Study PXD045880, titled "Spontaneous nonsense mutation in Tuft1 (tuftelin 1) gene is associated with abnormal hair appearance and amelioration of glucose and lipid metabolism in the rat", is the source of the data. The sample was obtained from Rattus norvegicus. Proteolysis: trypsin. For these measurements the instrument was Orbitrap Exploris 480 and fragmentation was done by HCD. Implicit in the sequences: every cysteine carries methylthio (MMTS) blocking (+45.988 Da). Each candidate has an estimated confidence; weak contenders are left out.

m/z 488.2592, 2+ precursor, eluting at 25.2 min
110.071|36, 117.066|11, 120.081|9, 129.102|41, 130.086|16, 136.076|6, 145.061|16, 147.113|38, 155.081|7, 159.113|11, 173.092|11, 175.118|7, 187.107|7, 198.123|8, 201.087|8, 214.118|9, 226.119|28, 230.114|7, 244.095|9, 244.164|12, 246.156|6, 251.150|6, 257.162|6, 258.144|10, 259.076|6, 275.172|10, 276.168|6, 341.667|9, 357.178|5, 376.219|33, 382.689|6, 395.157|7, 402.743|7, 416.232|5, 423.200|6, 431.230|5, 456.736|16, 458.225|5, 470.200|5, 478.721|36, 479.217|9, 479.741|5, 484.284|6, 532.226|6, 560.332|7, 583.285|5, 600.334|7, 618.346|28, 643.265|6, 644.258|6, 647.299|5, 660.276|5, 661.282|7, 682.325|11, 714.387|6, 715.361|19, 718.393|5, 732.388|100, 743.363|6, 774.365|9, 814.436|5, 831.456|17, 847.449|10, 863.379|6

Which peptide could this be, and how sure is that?
GSVNELTQK (prob. 99%)

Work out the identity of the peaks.
147.113 is y1; 275.172 is y2; 376.219 is y3; 618.346 is y5; 732.388 is y6; 831.456 is y7; 416.232 is y7++; 145.061 is b2; 129.102 is y1-H2O; 130.086 is y1-NH3; 257.162 is y2-H2O; 258.144 is y2-NH3; 600.334 is y5-H2O; 715.361 is y6-NH3; 814.436 is y7-NH3; 226.119 is b3-H2O; 117.066 is a2; 479.741 is prec-NH3++; 159.113 is int(SV-CO); 187.107 is int(SV); 214.118 is int(VN); 230.114 is int(TQ); 244.095 is int(NE); 357.178 is int(NEL); 458.225 is int(NELT)

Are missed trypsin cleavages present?
None were missed.

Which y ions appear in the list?
y1, y2, y3, y5, y6 and y7.